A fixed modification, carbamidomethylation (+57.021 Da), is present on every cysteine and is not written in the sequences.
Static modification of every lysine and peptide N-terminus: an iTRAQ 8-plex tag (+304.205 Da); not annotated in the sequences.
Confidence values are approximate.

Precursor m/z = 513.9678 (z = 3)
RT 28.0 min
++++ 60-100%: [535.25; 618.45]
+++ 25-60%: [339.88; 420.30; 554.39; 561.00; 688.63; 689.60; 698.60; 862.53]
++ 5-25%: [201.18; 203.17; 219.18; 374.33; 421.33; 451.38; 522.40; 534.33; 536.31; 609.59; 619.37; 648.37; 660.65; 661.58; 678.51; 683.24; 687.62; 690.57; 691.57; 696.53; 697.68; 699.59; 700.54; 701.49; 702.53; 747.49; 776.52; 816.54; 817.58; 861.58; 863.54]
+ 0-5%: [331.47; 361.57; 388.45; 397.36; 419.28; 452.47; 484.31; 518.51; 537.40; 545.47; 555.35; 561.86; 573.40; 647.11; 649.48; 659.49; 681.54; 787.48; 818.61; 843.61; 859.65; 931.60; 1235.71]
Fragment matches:
339.88  y3^2+
397.36  y4^2+
420.30  b1
421.33  b1 isotope
451.38  y1
452.47  y1 isotope
522.40  y2
535.25  b2
536.31  b2 isotope
545.47  b7^2+
561.00  y7^2+
648.37  b3
649.48  b3 isotope
661.58  y3-17
678.51  y3
747.49  b4
776.52  y4-17
862.53  b5
863.54  b5 isotope
Interpretation: DDIVDRAK - 0.99
Elemental formula: C52[13C]14H114N18[15N]2O21
Theoretical neutral mass: 1538.8878 Da
Precursor mass error: -4.0 ppm
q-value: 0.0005
Source protein: Glycine--tRNA ligase (Gars1, Q5I0G4)
Order not shown by the fragments: none

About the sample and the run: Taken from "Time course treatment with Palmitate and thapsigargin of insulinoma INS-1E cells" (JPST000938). The sample analysed here came from Rattus rattus. Sample conditions: material: INS-1E insulinoma cells; strain: INS-1E. For digestion, trypsin was used. The mass spectrometer used was LTQ Orbitrap Velos, with CID as the fragmentation method. Fragment masses are of low resolution, good to about 0.5 m/z.